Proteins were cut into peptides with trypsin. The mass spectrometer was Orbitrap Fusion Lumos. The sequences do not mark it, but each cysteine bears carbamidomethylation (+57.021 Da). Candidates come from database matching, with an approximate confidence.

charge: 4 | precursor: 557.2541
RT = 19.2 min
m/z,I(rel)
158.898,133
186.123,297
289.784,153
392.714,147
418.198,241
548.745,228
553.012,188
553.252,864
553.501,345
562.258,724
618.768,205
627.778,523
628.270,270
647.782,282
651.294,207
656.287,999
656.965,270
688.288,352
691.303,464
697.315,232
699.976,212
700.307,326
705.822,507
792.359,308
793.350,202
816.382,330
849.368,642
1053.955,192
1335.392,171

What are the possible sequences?
KEDEEGKVGPGNHGTEGSGGER
Confidence: 99%

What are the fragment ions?
int(GK) (186.123); y4 (418.198); y6 (562.258); y13-H2O^2 (618.768); y13^2 (627.778); y14-NH3^2 (647.782); y14^2 (656.287); y20^3 (656.965); b6 (688.288); y7 (691.303); y15-NH3^2 (697.315); y21^3 (699.976); y21^3 13C (700.307); y15^2 (705.822); y8 (792.359); b7 (816.382); y9 (849.368)

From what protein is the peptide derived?
Translocation protein SEC62 (SEC62, Q99442), residues 318 to 339.

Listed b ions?
b6 and b7.

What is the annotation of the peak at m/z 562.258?
The peak at m/z 562.258 is y6: the last 6 residues (GSGGER), charge 1+.